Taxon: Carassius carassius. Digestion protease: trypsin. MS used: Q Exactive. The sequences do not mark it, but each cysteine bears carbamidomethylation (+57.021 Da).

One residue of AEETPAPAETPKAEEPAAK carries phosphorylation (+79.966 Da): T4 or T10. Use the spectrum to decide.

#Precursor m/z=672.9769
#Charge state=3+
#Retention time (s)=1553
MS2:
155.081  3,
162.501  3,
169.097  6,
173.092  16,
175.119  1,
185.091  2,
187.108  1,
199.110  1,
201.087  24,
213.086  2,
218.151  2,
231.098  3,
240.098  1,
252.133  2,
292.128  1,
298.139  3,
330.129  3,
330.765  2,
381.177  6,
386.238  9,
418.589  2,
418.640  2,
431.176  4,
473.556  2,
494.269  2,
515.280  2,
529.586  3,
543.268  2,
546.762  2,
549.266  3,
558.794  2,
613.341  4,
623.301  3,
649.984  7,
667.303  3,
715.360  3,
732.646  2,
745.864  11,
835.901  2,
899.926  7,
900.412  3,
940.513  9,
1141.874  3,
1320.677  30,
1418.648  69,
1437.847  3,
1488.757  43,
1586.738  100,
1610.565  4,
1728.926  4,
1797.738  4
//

ion(s): b4 at 431.176, y13 at 1418.648 and y15 at 1586.738 | fits: T10 | does not fit: T4. AEETPAPAET[Phospho]PKAEEPAAK, with T10 as the site.

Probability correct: 0.99
Marked peaks: 1586.738 -> y15, 1418.648 -> y13, 1488.757 -> y15-H3PO4, 1320.677 -> y13-H3PO4, 201.087 -> b2, 173.092 -> a2, 940.513 -> y9, 386.238 -> y4, 169.097 -> int. PA, 431.176 -> b4, 330.129 -> b3, 715.360 -> y7, 900.412 -> y17-NH3^2, 231.098 -> int. ET, 667.303 -> p-NH3^3, 298.139 -> int. PAE, 213.086 -> int. ET-H2O, 515.280 -> y5, 218.151 -> y2